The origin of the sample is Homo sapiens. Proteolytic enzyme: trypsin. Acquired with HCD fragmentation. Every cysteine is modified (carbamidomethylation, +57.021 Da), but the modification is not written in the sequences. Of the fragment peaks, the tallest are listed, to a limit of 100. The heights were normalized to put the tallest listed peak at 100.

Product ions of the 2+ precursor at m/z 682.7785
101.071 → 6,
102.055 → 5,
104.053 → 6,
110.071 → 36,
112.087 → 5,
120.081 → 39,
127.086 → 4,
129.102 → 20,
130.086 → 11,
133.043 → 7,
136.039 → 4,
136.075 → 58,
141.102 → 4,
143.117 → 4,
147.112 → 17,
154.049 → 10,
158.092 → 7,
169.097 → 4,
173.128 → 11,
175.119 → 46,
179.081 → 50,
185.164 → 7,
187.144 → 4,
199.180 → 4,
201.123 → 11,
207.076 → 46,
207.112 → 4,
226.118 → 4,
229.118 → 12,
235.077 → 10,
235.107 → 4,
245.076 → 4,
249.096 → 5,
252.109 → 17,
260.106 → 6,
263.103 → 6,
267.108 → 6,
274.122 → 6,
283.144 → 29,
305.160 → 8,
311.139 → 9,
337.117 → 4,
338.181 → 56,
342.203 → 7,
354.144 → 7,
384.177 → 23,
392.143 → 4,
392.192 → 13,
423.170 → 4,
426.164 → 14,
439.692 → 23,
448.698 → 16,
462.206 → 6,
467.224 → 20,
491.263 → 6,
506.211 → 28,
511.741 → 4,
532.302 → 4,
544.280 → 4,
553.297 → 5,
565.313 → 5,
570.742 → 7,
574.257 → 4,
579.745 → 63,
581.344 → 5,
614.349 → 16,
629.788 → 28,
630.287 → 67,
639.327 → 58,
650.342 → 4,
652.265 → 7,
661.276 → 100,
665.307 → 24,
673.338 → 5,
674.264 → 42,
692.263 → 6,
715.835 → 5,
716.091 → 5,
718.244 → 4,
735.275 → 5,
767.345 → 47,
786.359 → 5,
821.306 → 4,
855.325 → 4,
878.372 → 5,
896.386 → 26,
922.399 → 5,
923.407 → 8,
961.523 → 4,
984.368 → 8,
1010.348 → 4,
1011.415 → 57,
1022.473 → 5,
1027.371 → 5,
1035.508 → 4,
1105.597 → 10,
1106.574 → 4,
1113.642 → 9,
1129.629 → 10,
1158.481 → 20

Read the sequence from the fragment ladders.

The precursor ion at m/z 682.7785 carries charge 2+, so its neutral mass is 1363.542 Da.

y series, read from the C-terminus, starting from water plus a proton (19.018):
y1 175.119: +156.101 = R
y2 338.181: +163.062 = Y
y3 467.224: +129.043 = E
y4 630.287: +163.063 = Y
y5 767.345: +137.058 = H
y6 896.386: +129.041 = E
y7 1011.415: +115.029 = D
y8 1158.481: +147.066 = F
Remainder from the last y ion to MH+: 206.07 = Y with the terminal +43.01

b series (read from the N-terminus; start 1.007, a proton):
b1 207.076: +206.069 = Y with the terminal +43.01
b2 354.144: +147.068 = F
b(n) 735.275: +381.131 = an unresolved gap
b(n) 1027.371: +292.096 = a gap that fits E + Y (order open)
Whole peptide (MH+, less water) minus the last b ion: 319.17 = a gap that fits R + Y (order open)

Sequence matched: (+43.01)-YFDEHYEYR (theoretical mass 1363.547 Da).

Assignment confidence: 0.99
Fragment annotation: [(630.287, "y(4)"), (579.745, "y(8)^2"), (136.075, "Y immonium"), (1011.415, "y(7)"), (338.181, "y(2)"), (179.081, "a(1)"), (767.345, "y(5)"), (207.076, "b(1)"), (175.119, "y(1)"), (674.264, "p-NH3^2"), (120.081, "F immonium"), (110.071, "H immonium"), (506.211, "y(7)^2"), (896.386, "y(6)"), (384.177, "y(5)^2"), (439.692, "y(6)-H2O^2"), (467.224, "y(3)"), (1158.481, "y(8)"), (448.698, "y(6)^2"), (158.092, "y(1)-NH3"), (570.742, "y(8)-H2O^2"), (354.144, "b(2)"), (263.103, "internal FD"), (267.108, "internal EH"), (878.372, "y(6)-H2O"), (735.275, "b(5)"), (112.087, "R-NH3 immonium"), (102.055, "E immonium"), (249.096, "internal EH-H2O"), (1027.371, "b(7)"), (392.143, "internal FDE"), (245.076, "internal DE"), (235.107, "internal FD-CO")]